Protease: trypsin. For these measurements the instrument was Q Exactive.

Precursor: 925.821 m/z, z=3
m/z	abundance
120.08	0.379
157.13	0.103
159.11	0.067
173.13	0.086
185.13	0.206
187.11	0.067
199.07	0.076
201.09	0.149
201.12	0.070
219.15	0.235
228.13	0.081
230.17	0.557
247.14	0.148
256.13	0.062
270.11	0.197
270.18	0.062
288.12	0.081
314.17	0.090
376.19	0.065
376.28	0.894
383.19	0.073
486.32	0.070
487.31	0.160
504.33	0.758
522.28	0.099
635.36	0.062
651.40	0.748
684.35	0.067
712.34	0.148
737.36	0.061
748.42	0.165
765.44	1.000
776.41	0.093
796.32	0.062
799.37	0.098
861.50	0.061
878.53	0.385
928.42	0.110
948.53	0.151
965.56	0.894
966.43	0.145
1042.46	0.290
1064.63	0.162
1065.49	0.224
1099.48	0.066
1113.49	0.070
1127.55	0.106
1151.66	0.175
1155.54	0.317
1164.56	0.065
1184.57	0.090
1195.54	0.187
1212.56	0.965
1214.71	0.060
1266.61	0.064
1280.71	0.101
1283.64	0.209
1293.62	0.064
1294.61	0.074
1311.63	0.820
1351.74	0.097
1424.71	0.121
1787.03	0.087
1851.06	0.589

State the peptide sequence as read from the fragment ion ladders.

Precursor m/z = 925.821, charge = 3+, neutral mass = 2774.441 Da.

y fragments, read from the C-terminus, starting with one water and one proton (19.018):
y1 376.28: +357.26 = K(+229.16)
y2 504.33: +128.05 = Q
y3 651.40: +147.07 = F
y4 765.44: +114.04 = N
y5 878.53: +113.09 = L/I
y6 965.56: +87.03 = S
y7 1064.63: +99.07 = V
y8 1151.66: +87.03 = S
y9 1280.71: +129.05 = E
y10 1351.74: +71.03 = A
From the final y ion to the whole peptide (MH+): 1423.71 = an unassigned stretch

Take a proton (1.007) as the start and read the b series from the N-terminus:
b2 247.14: +246.13 = a gap (could be F + V, in either order)
b3 376.19: +129.05 = E
b? 712.34: +336.15 = an unassigned stretch
b? 799.37: +87.03 = S
b? 928.42: +129.05 = E
b? 1042.46: +114.04 = N
b? 1155.54: +113.08 = L/I
b? 1212.56: +57.02 = G
b? 1311.63: +99.07 = V
b? 1424.71: +113.08 = L/I

Partial sequence: {246.13}E{336.15}SENLGVLAESVSLNFQK[+229.1629]. Read L as L or I.

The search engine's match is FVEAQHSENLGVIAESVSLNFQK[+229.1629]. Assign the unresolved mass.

FV accounts for the 246.13 gap (calc. 246.137).
AQH accounts for the 336.15 gap (calc. 336.155).
Calculated mass 2774.444 Da; observed 2774.441 Da.

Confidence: almost certain
Annotated peaks:
mz,ion
120.08,immonium F
157.13,int IA-CO
159.11,int SV-CO
173.13,int SL-CO
185.13,int IA
187.11,int SV
201.09,int EA
201.12,int SL
219.15,a2
228.13,int NL
230.17,tag ion
247.14,b2
270.11,int AES-H2O
270.18,int LGV
288.12,int AES
314.17,int IAE
376.19,b3
376.28,y1
486.32,y2-H2O
487.31,y2-NH3
504.33,y2
651.40,y3
684.35,a6
712.34,b6
748.42,y4-NH3
765.44,y4
799.37,b7
861.50,y5-NH3
878.53,y5
928.42,b8
948.53,y6-NH3
965.56,y6
1042.46,b9
1064.63,y7
1127.55,a10
1151.66,y8
1155.54,b10
1184.57,a11
1195.54,b11-NH3
1212.56,b11
1280.71,y9
1283.64,a12
1293.62,b12-H2O
1294.61,b12-NH3
1311.63,b12
1351.74,y10
1424.71,b13